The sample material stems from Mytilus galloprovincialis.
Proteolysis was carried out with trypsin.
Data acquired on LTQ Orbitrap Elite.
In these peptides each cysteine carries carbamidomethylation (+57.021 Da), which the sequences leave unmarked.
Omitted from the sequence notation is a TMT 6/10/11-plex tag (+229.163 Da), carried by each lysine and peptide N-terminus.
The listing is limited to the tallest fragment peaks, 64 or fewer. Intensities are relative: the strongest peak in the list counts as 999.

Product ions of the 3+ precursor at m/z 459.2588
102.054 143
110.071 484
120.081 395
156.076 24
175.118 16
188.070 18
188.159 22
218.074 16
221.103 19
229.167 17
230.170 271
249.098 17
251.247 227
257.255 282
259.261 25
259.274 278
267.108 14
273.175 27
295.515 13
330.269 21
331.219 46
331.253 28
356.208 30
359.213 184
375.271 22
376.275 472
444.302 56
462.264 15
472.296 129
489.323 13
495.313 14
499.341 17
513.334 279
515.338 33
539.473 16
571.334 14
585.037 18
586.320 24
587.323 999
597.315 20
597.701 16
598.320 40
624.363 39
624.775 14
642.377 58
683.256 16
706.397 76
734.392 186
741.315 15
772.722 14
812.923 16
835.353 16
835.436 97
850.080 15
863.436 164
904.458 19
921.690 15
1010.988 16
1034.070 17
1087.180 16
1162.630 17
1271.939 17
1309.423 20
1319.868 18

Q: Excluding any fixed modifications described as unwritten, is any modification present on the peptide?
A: Nope.

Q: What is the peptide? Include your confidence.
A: ELDFEHK
Conf.: 99%

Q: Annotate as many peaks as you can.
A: 587.323: b_3, 110.071: immonium H, 376.275: y_1, 120.081: immonium F, 513.334: y_2, 230.170: intact tag, 734.392: b_4, 359.213: b_1, 863.436: b_5, 102.054: immonium E, 472.296: b_2, 835.436: a_5, 706.397: a_4, 642.377: y_3, 444.302: a_2, 331.219: a_1, 624.363: y_3-H2O, 249.098: int EH-H2O, 267.108: int EH